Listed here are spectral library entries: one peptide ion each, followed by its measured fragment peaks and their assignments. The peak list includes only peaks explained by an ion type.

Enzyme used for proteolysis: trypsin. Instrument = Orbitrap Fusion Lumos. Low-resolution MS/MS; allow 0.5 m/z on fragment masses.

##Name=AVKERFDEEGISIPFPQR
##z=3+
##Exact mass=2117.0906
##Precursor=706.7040
322.9, 0.121 y5 2+
383.3, 0.056 y3-NH3
400.3, 0.096 y3
547.4, 0.057 y4
552.7, 0.057 b9 2+
581.5, 0.132 b10 2+
644.4, 1.000 y5
672.6, 0.235 b12-H2O 2+
681.6, 0.167 b12 2+
729.0, 0.049 b13-H2O 2+
757.5, 0.114 y6
826.5, 0.056 y7-H2O
844.5, 0.359 y7
899.6, 0.173 b16-H2O 2+
910.6, 0.066 y15 2+
974.7, 0.190 y16 2+
1014.6, 0.068 y9
1104.6, 0.099 b9
1161.6, 0.219 b10
1274.7, 0.079 b11
1343.7, 0.178 b12-H2O
1361.7, 0.121 b12
1446.8, 0.085 a13
1474.8, 0.093 b13
Confidence in the match: firm, 99%

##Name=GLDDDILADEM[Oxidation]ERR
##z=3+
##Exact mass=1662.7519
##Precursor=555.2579
171.1, 0.051 b2
368.7, 0.047 y5 2+
461.6, 0.037 y7 2+
518.4, 0.142 y8 2+
575.1, 0.152 y9 2+
632.6, 0.143 y10 2+
690.1, 0.241 y11 2+
738.6, 0.105 y12-H2O 2+
747.6, 1.000 y12 2+
905.4, 0.032 y7-NH3
1018.5, 0.026 y8-NH3
Confidence in the match: firm, 99%